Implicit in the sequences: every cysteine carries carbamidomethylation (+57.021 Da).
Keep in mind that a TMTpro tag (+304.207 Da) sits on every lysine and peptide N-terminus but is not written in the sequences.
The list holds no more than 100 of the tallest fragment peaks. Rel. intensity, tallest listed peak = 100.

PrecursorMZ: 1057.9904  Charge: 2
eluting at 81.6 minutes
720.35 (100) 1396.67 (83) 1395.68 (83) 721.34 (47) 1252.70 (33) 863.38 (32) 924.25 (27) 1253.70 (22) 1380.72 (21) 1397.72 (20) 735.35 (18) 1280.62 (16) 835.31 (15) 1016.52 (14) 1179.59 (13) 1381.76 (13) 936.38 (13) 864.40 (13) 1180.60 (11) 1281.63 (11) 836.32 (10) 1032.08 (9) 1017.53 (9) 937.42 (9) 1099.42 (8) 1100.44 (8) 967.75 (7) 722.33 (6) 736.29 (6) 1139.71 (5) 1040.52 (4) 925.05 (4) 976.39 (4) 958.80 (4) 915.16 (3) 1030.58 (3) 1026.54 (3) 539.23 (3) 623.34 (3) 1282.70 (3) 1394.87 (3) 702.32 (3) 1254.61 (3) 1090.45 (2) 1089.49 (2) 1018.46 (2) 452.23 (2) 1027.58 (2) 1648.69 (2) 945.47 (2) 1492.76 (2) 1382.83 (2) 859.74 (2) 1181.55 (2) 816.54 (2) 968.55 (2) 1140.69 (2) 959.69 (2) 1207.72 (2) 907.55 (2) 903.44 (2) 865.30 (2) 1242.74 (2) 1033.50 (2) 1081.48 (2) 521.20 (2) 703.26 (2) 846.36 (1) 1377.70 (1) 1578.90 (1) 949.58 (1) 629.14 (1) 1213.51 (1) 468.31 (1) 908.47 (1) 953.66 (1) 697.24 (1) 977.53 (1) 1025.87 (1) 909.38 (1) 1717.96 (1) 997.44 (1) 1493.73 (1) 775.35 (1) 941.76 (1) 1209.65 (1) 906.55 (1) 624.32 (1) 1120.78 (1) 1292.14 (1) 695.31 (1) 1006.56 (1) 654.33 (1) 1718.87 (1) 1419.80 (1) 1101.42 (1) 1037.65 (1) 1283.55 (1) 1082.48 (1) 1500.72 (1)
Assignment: YFCQLYTDPPQESY [firm, 99%]
Modifications: only the fixed ones
Elemental formula: C91[13C]7H136N18[15N]2O30S
Matched intensity: 56%
Protein match: Cell adhesion molecule 1 (CADM1, Q9BY67)
Observed mass: 2113.966 Da
Peptide ends: one end was not made by the enzyme
Stretches of unproven order: Y1-L5, P10-Y14
What each peak is:
ion	m/z
y5	623.34
y6	720.35
y7	835.31
y8	936.38
y9	1099.42
b5	1016.52
b6	1179.59
b7	1280.62
b8	1395.68
b9	1492.76
y6-H2O	702.32
y5 isotope	624.32
y6 isotope	721.34
y7 isotope	836.32
y8 isotope	937.42
b5 isotope	1017.53
b6 isotope	1180.60
b7 isotope	1281.63
b8 isotope	1396.67
b9 isotope	1493.73

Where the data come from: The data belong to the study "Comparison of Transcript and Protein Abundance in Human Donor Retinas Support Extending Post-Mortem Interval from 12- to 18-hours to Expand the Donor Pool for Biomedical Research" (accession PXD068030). The material is from Homo sapiens. Sample conditions: material: retina (macular punch inferior to fovea); mixed in multiplex: post-mortem interval 12 h and 18 h, 7 donors; fraction: high pH fraction 23% acetonitrile. Enzyme used for proteolysis: trypsin. The measurements used Orbitrap Eclipse as the mass spectrometer and CID for fragmentation. Expect fragment mass errors of up to 0.5 m/z.